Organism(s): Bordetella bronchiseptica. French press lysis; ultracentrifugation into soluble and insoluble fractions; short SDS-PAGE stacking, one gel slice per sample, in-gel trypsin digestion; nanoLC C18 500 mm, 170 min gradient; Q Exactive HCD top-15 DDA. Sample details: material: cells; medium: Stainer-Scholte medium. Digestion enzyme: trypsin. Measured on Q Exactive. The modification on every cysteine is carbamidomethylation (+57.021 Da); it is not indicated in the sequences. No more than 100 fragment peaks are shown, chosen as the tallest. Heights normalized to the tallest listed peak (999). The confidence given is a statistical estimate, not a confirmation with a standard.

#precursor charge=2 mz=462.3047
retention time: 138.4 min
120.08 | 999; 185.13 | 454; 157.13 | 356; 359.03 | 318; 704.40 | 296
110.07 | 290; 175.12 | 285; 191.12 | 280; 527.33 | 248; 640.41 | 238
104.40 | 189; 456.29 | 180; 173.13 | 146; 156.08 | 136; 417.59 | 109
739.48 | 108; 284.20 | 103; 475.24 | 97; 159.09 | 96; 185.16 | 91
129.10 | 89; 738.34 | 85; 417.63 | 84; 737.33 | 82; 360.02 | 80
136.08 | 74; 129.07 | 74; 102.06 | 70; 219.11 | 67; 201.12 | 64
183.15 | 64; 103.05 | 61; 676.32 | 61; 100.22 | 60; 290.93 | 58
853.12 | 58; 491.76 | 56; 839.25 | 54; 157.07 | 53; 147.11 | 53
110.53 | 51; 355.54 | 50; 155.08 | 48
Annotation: 175.12 [y1 +R], 456.29 [y4 +PIA], 527.33 [y5 +A], 640.41 [y6 +L], 739.48 [y7 +V], 185.13 [b2 +LA], 284.20 [b3 +V], 157.13 [a2]
Match: LAVLAPIAR
Confidence in the match: firm, 99%
Modified residues: none; Formula: C43H78N12O10; Calculated mass: 922.5964 Da; Matched intensity: 30%; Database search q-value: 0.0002; Protein: UvrABC system protein A (uvrA_2, A0ABR4RFJ4); Protein positions: 148-156; Protein's organism: Bordetella bronchiseptica; Order not shown by the fragments: L1-A2, P6-A8